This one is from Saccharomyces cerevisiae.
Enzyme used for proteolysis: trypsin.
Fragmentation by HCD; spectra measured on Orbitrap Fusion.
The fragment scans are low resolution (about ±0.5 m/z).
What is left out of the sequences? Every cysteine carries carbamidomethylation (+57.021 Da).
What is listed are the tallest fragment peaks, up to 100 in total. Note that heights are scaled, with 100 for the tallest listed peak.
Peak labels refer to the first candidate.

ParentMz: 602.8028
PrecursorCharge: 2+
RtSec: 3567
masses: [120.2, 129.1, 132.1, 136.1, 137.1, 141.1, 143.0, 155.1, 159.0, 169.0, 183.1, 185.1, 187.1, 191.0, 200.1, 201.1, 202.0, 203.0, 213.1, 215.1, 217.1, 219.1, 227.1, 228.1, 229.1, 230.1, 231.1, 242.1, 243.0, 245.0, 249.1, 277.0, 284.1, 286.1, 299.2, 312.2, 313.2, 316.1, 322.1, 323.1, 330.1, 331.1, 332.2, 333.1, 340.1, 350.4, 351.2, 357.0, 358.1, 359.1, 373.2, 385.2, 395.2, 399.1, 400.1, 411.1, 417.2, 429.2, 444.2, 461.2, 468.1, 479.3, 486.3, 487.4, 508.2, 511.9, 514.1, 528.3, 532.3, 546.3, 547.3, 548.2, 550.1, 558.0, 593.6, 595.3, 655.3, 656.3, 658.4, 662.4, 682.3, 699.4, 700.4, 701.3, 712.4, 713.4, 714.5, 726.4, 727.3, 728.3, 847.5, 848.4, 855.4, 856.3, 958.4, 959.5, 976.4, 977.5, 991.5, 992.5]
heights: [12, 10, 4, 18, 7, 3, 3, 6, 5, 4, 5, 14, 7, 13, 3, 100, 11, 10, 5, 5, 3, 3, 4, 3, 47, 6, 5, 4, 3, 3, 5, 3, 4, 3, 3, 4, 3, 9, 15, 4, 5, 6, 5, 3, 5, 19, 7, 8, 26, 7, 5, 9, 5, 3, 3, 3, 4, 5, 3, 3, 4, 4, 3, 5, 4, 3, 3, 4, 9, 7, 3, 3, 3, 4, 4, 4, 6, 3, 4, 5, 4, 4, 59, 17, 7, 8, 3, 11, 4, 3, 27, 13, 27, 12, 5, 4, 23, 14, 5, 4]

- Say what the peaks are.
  {"y1": 155.1, "y2": 284.1, "y3": 385.2, "y4": 532.3, "y6": 700.4, "y7": 847.5, "y8": 976.4, "b2": 229.1, "b3": 358.1, "y6-H2O": 682.3, "b3-H2O": 340.1, "b6-H2O": 655.3, "a2": 201.1, "a3": 330.1, "imm. F": 120.2, "b3 isotope": 359.1, "y6 isotope": 701.3, "y7 isotope": 848.4, "y8 isotope": 977.5}

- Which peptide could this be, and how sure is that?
  * DLEFPAFTEK(+8.01), 0.99

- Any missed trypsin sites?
  Missed cleavages: none.

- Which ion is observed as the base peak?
  For m/z 201.1, the assignment is a2: the first 2 residues (DL), charge 1+, minus CO.